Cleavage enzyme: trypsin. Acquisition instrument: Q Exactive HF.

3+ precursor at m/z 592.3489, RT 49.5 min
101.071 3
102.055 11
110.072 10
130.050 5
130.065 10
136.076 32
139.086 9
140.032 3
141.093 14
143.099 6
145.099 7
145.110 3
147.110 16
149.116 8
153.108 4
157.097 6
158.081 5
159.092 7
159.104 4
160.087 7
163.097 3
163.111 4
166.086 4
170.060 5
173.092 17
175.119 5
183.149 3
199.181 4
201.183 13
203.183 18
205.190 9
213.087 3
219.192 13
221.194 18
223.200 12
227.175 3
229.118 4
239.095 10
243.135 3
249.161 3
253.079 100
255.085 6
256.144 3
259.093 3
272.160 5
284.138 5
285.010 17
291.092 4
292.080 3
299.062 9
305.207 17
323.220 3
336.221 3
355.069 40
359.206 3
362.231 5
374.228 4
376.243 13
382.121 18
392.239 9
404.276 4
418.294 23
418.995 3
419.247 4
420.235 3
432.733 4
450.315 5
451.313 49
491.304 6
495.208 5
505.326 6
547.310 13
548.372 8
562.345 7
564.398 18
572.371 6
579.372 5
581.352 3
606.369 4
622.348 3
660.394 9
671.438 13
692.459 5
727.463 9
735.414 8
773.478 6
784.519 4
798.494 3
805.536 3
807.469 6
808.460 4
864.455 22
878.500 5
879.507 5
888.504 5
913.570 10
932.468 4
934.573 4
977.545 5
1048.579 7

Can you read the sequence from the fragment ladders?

The precursor sits at m/z 592.3489 with charge 3+, so the neutral mass is 1774.025 Da.

y series | from C-terminus | start H2O + H+ (19.018):
y1 451.313: +432.295 = K(+304.21)
y2 564.398: +113.085 = L/I
y3 727.463: +163.065 = Y
y4 798.494: +71.031 = A
MH+ exceeds the last y ion by 976.54, corresponding to a gap, left open

We read the b series from the N-terminus, starting from a proton (1.007):
b1 392.239: +391.232 = S with the terminal +304.21
b2 505.326: +113.087 = L/I
b3 606.369: +101.043 = T
b4 735.414: +129.045 = E
b5 864.455: +129.041 = E
b6 977.545: +113.090 = L/I
b7 1048.579: +71.034 = A
Beyond the last b ion, up to the whole peptide (MH+, less water): 708.44 = a gap, left open

matched_peptide = [iTRAQ8plex]-SLTEELAYLK[iTRAQ8plex]; calculated_mass = 1774.034 Da. Caveat: nothing in these steps tells L from I.

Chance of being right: 0.99
Labelled peaks: {"451.313": "y(1)", "564.398": "y(2)", "727.463": "y(3)", "798.494": "y(4)", "392.239": "b(1)", "505.326": "b(2)", "606.369": "b(3)", "735.414": "b(4)", "864.455": "b(5)", "977.545": "b(6)", "1048.579": "b(7)", "102.055": "immonium E", "136.076": "immonium Y"}